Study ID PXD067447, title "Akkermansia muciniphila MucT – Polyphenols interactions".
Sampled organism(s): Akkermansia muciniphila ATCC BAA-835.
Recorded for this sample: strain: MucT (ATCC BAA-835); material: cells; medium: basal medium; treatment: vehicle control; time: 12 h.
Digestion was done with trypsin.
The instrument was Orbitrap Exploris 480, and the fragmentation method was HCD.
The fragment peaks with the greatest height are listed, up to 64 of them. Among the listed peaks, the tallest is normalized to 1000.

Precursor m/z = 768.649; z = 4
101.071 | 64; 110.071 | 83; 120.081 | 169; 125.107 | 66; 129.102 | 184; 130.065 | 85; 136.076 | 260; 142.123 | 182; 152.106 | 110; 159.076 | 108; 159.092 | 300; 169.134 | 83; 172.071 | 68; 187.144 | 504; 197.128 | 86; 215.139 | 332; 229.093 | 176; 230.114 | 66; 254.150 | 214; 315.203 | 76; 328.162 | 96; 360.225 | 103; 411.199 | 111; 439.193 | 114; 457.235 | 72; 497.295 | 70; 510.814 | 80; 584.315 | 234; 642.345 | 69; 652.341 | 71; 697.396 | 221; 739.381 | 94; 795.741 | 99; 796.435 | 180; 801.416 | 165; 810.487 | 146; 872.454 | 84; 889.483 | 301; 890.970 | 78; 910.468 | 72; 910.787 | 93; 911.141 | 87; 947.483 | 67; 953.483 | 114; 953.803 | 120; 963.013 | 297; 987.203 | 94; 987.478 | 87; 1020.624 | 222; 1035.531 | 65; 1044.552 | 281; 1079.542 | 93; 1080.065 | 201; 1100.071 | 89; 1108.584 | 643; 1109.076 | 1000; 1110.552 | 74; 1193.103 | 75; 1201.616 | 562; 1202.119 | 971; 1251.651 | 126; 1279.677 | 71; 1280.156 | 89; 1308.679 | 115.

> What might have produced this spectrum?
* LTGANGGVWGAYFGEHRFMPLLLSHNVK (99%)

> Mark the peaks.
y(3)	360.23
y(5)	584.32
y(6)	697.40
y(7)	810.49
y(9)	1020.62
y(9)++	510.81
y(13)++	796.44
y(15)++	889.48
y(16)++	963.01
y(16)+++	642.35
y(17)++	1044.55
y(18)++	1080.07
y(19)++	1108.58
y(19)+++	739.38
y(20)++	1201.62
y(20)+++	801.42
y(22)++	1279.68
y(23)+++	872.45
y(24)+++	910.47
b(2)	215.14
b(5)	457.24
y(1)-H2O	129.10
y(17)-H2O++	1035.53
y(19)-NH3++	1100.07
y(20)-NH3++	1193.10
b(2)-H2O	197.13
b(3)-H2O	254.15
b(8)-H2O	652.34
a(2)	187.14
int(TG)	159.08
int(NG)	172.07
int(NGG)	229.09
int(TGA)	230.11
int(NGGV)	328.16
immonium H	110.07
immonium F	120.08
immonium Y	136.08
immonium W	159.09
y(19)++ isotope	1109.08
y(20)++ isotope	1202.12

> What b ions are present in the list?
b2 and b5.

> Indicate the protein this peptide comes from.
Verru_Chthon cassette protein A (Amuc_0172, B2ULX2), residues 475 to 502.